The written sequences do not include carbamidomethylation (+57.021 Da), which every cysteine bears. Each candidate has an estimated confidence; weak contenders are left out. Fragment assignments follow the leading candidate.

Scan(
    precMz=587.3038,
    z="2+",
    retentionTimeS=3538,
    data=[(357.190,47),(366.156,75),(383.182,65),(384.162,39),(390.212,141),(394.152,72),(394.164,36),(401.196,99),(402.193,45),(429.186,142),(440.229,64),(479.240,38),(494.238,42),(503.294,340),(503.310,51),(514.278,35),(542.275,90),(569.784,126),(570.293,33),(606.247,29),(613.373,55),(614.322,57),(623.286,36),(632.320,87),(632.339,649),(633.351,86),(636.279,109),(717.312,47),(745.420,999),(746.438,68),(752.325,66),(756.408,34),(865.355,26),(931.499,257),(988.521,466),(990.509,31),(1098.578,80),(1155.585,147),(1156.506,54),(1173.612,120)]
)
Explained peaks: internal GWI (357.190), y4 (390.212), a4 (401.196), b4 (429.186), y5 (503.294), a5 (514.278), b5 (542.275), y6-H2O (614.322), y6 (632.339), y7 (745.420), y8 (931.499), y9 (988.521), y10-H2O (1098.578)
Sequence: GQGWIELSGAR
Confidence: 99%
Theoretical neutral mass: 1172.5938 Da; Mass error: -0.7 ppm; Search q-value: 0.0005; Neutral mass: 1172.593 Da; Order taken from the database: G1-Q2, S8-R11

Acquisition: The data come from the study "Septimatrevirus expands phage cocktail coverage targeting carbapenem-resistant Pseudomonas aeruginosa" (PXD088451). Proteins were digested with trypsin. Instrument = timsTOF HT.